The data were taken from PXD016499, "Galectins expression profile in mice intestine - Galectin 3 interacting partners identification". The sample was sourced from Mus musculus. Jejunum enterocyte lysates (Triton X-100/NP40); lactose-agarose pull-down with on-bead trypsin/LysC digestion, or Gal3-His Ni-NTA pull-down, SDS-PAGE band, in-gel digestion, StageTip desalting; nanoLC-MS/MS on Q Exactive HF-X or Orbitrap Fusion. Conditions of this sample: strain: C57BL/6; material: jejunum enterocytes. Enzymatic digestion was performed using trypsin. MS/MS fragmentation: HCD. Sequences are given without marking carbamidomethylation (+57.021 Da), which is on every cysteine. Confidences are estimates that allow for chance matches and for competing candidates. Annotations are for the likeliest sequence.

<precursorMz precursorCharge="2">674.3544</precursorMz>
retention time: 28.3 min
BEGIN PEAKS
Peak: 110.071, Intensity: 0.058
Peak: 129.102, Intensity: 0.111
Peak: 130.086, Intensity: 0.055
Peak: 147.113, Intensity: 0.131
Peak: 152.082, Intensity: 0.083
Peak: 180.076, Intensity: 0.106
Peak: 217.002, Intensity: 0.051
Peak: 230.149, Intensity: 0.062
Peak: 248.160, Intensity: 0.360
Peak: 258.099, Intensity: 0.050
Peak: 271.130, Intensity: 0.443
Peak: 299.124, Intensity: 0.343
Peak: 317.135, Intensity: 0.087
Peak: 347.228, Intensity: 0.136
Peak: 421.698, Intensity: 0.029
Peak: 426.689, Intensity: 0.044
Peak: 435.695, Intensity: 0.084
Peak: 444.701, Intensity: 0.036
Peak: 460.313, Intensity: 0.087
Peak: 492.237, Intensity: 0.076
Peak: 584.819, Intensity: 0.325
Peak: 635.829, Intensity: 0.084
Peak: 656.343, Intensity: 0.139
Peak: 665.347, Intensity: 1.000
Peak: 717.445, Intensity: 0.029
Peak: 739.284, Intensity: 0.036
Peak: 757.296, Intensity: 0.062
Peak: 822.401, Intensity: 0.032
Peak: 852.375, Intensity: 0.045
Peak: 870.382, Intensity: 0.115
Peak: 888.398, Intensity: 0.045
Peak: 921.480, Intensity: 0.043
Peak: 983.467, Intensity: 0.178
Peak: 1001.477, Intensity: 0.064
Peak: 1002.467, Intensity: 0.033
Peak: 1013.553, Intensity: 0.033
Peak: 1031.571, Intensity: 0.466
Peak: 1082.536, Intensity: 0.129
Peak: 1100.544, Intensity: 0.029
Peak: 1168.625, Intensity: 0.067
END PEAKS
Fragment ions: 147.113 is y1 +K; 248.160 is y2 +T; 347.228 is y3 +V; 460.313 is y4 +L; 717.445 is y7 +GSI; 1031.571 is y10 +GQE; 1168.625 is y11 +H; 584.819 is y11++; 180.076 is b1 +[+42.0106]-H; 317.135 is b2 +H; 888.398 is b8; 444.701 is b8++; 1001.477 is b9 +L; 1100.544 is b10 +V; 129.102 is y1-H2O; 130.086 is y1-NH3; 230.149 is y2-H2O; 1013.553 is y10-H2O; 299.124 is b2-H2O; 757.296 is b7-H2O; 870.382 is b8-H2O; 435.695 is b8-H2O++; 983.467 is b9-H2O; 492.237 is b9-H2O++; 1082.536 is b10-H2O; 152.082 is a1; 665.347 is parent-H2O++; 110.071 is imm. H
Possible peptides:
1. [+42.0106]-HHGQEGSILVTK 80%
Precursor neutral mass: 1346.694 Da